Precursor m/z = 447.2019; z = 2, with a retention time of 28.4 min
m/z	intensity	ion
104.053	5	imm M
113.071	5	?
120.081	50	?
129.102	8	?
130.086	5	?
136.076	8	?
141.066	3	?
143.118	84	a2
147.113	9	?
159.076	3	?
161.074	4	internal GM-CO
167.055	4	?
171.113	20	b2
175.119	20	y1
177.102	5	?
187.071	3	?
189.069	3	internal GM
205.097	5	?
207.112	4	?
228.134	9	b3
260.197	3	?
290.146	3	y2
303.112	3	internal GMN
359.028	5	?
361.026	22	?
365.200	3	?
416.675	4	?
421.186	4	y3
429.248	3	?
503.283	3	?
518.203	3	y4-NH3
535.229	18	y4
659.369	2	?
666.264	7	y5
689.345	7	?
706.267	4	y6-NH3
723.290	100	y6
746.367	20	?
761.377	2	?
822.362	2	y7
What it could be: {"AVGMNMDR": "99%"}
Mods: none
Bond coverage: 7 of 7
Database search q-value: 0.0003
Species: Marchantia polymorpha

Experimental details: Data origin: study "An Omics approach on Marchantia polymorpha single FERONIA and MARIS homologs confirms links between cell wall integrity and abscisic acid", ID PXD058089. The analysed material came from Marchantia polymorpha. Conditions of this sample: run type: fraction series; material: thallus with rhizoids; pooled conditions: Tak-1, Tak-2, Mpfer-1, Mpmri-1; extract: strong cation exchange fractionation; fraction: SCX fraction 5. The digest was prepared with trypsin. Instrument: Q Exactive Plus (fragmentation by HCD).